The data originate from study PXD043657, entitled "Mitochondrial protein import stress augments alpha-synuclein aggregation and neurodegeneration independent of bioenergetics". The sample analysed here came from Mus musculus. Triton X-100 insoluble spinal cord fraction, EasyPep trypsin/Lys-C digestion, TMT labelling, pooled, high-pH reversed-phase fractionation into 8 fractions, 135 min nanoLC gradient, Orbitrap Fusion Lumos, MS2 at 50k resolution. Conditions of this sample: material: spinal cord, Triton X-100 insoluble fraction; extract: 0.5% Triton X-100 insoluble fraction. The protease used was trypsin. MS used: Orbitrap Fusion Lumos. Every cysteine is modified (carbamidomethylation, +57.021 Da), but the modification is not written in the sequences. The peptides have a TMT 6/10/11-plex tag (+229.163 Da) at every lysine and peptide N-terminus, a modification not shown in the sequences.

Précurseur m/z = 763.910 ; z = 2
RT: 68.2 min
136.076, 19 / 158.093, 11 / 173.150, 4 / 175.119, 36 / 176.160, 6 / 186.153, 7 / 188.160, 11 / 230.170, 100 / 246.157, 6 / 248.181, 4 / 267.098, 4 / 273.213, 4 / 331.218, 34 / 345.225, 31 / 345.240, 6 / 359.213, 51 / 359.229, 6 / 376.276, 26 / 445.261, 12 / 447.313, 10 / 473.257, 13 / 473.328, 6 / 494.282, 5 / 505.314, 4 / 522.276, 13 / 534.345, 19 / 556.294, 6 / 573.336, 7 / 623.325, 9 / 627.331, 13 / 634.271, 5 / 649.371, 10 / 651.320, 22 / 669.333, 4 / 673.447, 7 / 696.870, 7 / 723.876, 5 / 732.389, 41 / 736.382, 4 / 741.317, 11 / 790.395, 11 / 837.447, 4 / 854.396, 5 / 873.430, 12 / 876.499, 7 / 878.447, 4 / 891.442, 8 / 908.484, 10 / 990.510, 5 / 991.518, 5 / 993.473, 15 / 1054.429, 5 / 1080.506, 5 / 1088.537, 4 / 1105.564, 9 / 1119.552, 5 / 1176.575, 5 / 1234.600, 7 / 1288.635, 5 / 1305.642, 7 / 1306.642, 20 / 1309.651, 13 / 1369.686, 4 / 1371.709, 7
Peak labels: 376.28 y1 +K, 447.31 y2 +A, 534.35 y3 +S, 649.37 y4 +D, 876.50 y6 +LN, 359.21 b1 +E, 522.28 b2 +Y, 651.32 b3 +Q(+0.98), 878.45 b5 +LN, 993.47 b6 +D, 1080.51 b7 +S, 331.22 a1, 494.28 a2, 623.33 a3, 136.08 imm. Y, 230.17 intact tag
Possible sequences: {"EYQ(+0.98)LNDSAK": "near certain"}
PTMs: deamidation on Q3
Molecular formula: C61[13C]8H109N13[15N]2O23
Calculated monoisotopic mass: 1525.8030 Da
Share of listed intensity explained: 45%
Cleavages seen: 7 of 8
Protein match: Guanine nucleotide-binding protein G(o) subunit alpha (Gnao1, P18872)
Residues: 146-154
Species: Mus musculus
Observed mass: 1525.805 Da
Order not shown by the fragments: L4-N5